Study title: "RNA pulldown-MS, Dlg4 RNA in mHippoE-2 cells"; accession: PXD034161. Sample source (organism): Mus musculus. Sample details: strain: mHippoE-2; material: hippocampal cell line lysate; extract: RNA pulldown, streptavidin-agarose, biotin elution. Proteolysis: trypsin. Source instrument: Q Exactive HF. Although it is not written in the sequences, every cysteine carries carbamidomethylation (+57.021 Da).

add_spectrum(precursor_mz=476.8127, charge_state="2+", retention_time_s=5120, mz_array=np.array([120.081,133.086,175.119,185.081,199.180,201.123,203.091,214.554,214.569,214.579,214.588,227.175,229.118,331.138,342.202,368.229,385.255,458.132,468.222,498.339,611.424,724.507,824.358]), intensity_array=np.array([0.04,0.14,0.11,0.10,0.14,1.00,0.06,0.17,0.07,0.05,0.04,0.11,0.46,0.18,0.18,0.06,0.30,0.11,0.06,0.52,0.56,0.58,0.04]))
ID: DILLLPLR, probability 99%
PTMs: none; Chemical formula: C45H81N11O11; Monoisotopic mass: 951.6117 Da; Explained intensity: 79%; Taxon: Mus musculus; Measured neutral mass: 951.611 Da; Stretches of unproven order: D1-I2, P6-L7
Assigned peaks:
m/z 201.123: a2
m/z 724.507: y6
m/z 611.424: y5
m/z 498.339: y4
m/z 229.118: b2
m/z 385.255: y3
m/z 342.202: b3
m/z 199.180: int IL-CO
m/z 175.119: y1
m/z 227.175: int IL
m/z 368.229: y3-NH3